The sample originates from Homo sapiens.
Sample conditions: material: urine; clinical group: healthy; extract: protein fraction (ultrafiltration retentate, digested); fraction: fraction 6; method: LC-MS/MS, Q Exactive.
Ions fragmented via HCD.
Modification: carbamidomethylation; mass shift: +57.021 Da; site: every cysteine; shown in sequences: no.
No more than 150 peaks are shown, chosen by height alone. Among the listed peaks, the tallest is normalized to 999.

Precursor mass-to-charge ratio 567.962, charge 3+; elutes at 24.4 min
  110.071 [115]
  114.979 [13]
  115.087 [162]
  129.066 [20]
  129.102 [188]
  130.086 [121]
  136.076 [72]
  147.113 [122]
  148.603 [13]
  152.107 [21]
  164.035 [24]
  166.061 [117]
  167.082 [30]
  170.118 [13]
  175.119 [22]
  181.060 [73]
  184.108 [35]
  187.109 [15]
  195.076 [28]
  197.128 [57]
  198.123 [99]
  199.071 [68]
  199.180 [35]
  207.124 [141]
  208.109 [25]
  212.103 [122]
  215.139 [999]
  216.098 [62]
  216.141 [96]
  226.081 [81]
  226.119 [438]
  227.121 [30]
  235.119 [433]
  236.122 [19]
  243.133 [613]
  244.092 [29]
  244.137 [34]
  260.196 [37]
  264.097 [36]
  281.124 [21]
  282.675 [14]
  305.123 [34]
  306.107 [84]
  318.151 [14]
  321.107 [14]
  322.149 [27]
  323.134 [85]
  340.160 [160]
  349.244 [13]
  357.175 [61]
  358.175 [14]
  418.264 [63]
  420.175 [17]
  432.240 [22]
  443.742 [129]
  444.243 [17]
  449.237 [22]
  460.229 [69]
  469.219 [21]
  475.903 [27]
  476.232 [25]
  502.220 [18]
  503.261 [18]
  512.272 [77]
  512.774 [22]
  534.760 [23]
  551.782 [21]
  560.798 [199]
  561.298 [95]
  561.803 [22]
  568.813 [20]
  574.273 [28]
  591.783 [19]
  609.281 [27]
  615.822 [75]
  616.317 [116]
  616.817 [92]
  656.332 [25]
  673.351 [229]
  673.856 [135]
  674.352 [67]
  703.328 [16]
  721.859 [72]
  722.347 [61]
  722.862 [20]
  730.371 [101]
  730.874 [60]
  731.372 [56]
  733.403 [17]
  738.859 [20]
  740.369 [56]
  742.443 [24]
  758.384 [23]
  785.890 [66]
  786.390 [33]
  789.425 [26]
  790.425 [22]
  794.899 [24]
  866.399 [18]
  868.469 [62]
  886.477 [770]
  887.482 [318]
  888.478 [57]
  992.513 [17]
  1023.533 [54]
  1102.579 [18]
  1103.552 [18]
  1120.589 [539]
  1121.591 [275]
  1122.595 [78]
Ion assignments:
mz,ion
147.113,y1
260.196,y2
418.264,y4
789.425,y7
886.477,y8
443.742,y8^2+
1023.533,y9
512.272,y9^2+
1120.589,y10
560.798,y10^2+
673.351,y12^2+
449.237,y12^3+
730.371,y13^2+
794.899,y14^2+
243.133,b2
357.175,b3
129.102,y1-H2O
130.086,y1-NH3
868.469,y8-H2O
503.261,y9-H2O^2+
1102.579,y10-H2O
1103.552,y10-NH3
615.822,y11-H2O^2+
616.317,y11-NH3^2+
721.859,y13-NH3^2+
785.890,y14-H2O^2+
215.139,a2
184.108,int NP-CO
198.123,int PQ-CO
207.124,int PH-CO
212.103,int NP
216.098,int EN-CO
226.081,int EN-H2O
226.119,int PQ
235.119,int PH
244.092,int EN
340.160,int NPQ
460.229,int PQPH
469.219,int PGWQ
703.328,int PHPGWQ
110.071,imm. H
216.141,a2 isotope
227.121,int PQ isotope
236.122,int PH isotope
244.137,b2 isotope
358.175,b3 isotope
444.243,y8^2+ isotope
512.774,y9^2+ isotope
561.298,y10^2+ isotope
561.803,y10^2+ 2nd isotope
616.817,y11-NH3^2+ isotope
673.856,y12^2+ isotope
674.352,y12^2+ 2nd isotope
730.874,y13^2+ isotope
731.372,y13^2+ 2nd isotope
786.390,y14-H2O^2+ isotope
790.425,y7 isotope
887.482,y8 isotope
888.478,y8 2nd isotope
1121.591,y10 isotope
1122.595,y10 2nd isotope
Assignment: LENPQPHPGWQGTLK - 99%
Mods: none
Chemical formula: C77H116N22O22
Protein match: Bile salt-activated lipase (CEL, P19835)
Order taken from the database: P4-Q5, G9-Q11, G12-T13